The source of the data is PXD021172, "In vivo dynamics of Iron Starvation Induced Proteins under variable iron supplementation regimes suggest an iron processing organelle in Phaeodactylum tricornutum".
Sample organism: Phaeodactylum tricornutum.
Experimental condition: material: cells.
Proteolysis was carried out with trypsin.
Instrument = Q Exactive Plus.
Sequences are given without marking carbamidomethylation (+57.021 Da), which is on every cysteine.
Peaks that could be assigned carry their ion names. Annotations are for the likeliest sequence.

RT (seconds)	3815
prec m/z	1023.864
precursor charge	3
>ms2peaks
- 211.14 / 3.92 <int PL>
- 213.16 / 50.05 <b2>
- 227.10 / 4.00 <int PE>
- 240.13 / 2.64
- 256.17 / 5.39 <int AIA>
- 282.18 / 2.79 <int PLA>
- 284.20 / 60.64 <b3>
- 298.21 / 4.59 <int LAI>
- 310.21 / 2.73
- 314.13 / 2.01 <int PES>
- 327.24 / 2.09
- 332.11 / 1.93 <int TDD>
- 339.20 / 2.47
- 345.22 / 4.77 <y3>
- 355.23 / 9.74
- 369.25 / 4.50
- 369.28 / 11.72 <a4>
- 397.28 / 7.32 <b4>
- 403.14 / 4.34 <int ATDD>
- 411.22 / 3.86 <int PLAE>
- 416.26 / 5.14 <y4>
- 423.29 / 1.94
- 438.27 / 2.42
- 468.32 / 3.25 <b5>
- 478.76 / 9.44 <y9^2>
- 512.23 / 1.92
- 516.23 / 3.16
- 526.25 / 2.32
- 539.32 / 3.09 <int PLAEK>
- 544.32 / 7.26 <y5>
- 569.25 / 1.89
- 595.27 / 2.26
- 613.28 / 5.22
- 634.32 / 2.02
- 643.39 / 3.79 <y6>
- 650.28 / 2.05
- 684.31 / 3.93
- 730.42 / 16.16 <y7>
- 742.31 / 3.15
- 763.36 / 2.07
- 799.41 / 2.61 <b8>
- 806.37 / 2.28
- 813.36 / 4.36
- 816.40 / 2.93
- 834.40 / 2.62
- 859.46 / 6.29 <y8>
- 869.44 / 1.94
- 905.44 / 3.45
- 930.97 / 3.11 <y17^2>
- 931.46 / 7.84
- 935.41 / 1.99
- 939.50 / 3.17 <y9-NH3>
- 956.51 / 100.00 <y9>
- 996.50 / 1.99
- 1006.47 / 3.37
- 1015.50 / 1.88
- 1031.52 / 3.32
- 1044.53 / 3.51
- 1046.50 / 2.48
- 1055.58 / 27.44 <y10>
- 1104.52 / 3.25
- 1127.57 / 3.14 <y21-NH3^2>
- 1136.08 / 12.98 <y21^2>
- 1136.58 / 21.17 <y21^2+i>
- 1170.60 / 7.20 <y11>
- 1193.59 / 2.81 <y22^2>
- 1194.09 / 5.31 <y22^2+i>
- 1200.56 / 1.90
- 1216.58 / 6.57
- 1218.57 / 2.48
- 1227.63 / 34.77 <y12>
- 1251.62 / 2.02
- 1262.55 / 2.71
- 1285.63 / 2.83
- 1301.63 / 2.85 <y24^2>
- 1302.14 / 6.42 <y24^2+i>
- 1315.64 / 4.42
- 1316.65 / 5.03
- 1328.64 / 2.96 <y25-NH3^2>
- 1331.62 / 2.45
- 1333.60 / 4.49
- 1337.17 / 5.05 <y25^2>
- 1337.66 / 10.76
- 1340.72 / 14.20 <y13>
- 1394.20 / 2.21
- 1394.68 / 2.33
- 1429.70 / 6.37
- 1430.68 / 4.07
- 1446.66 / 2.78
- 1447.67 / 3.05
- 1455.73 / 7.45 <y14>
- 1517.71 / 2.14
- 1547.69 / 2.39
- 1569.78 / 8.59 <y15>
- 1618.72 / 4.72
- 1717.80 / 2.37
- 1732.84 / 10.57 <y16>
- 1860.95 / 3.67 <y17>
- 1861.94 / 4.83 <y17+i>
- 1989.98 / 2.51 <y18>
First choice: VLAIATDDPLAEKYNDIGDVPESVQAGIR [99%]
Chemical formula: C134H217N35O47
Monoisotopic mass: 3068.5666 Da
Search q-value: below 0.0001
Protein match: inorganic diphosphatase (PTTT1_LOCUS15833, A0A8J9S6N0)
Position in protein: 105-133
Species: Phaeodactylum tricornutum
Measured neutral mass: 3068.570 Da
Order taken from the database: V1-L2, T6-D7, P9-A11, G27-R29